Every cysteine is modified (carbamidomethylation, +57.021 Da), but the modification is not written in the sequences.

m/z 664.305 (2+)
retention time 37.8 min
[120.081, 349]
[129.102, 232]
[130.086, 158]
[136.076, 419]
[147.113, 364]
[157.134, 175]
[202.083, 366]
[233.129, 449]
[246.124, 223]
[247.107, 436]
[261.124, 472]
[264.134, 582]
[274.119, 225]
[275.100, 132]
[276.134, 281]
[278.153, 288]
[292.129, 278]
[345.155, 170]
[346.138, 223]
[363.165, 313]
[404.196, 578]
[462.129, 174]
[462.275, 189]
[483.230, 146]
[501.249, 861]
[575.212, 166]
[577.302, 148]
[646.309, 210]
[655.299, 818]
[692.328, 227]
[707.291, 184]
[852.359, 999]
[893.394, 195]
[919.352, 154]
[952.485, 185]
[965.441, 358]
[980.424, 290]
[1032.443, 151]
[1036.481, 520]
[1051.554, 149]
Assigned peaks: 129.102 is y1-H2O, 130.086 is y1-NH3, 136.076 is Y immonium, 147.113 is y1, 261.124 is y2-NH3, 264.134 is a2, 274.119 is b2-H2O, 275.100 is b2-NH3, 278.153 is y2, 292.129 is b2, 345.155 is b3-H2O, 346.138 is b3-NH3, 363.165 is b3, 462.129 is int(CDDA), 462.275 is y4, 483.230 is y8^2+, 577.302 is y5, 655.299 is parent-H2O^2+, 692.328 is y6, 852.359 is y7, 965.441 is y8, 1032.443 is b9-H2O, 1036.481 is y9
Assignment: QYAICDDALMK, probability 0.99
Mods: only the fixed ones | Molecular formula: C56H90N14O19S2 | Monoisotopic mass: 1326.5948 Da | Cleavages seen: 8 of 10 | Observed mass: 1326.595 Da | Order not shown by the fragments: Q1-Y2, A8-L9

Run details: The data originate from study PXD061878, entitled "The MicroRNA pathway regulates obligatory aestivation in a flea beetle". The sample originates from Psylliodes chrysocephalus. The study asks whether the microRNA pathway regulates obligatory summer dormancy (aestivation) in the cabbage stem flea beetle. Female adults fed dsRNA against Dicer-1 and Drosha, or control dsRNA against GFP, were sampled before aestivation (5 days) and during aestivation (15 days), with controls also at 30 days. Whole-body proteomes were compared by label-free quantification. Sample details: material: whole body, adult females (pool of 4). The digest was prepared with trypsin. Precursors were fragmented using HCD; instrument: Q Exactive.